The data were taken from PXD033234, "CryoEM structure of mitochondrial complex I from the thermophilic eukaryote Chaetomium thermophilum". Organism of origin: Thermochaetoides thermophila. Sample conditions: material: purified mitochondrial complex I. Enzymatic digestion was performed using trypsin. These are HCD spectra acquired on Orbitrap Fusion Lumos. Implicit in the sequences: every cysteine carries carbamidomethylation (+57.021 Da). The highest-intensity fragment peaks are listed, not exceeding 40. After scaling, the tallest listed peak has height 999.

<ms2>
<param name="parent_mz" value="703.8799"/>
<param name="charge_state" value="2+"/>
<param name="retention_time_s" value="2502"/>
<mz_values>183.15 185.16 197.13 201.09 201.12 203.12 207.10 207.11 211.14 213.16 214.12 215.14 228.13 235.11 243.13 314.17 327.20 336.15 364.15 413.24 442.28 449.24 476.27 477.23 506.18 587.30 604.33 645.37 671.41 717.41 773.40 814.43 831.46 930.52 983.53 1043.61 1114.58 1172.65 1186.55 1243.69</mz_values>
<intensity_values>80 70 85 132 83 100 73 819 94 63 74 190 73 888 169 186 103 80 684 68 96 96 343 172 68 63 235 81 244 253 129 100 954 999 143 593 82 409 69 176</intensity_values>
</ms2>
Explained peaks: y4 = 476.27, y5 = 604.33, y6 = 717.41, y7 = 831.46, y8 = 930.52, y9 = 1043.61, y10 = 1172.65, y11 = 1243.69, b2 = 235.11, b3 = 364.15, b4 = 477.23, y5-17 = 587.30, y7-17 = 814.43, b10-17 = 1114.58, a2 = 207.11, a3 = 336.15, a4 = 449.24, internal LV-28 = 185.16, internal AE = 201.09, internal SL = 201.12, internal LV = 213.16, internal VN = 214.12, internal EL-28 = 215.14, internal NL = 228.13, internal EL = 243.13, internal AEL = 314.17, internal LVN = 327.20, internal AELV = 413.24
Suggested sequence: YAELVNLQSLEK (prob. 0.99)
Mods: none; Error: -0.0 ppm; Backbone bonds with an ion: 8 of 11; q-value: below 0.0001; Taxon: Chaetomium thermophilum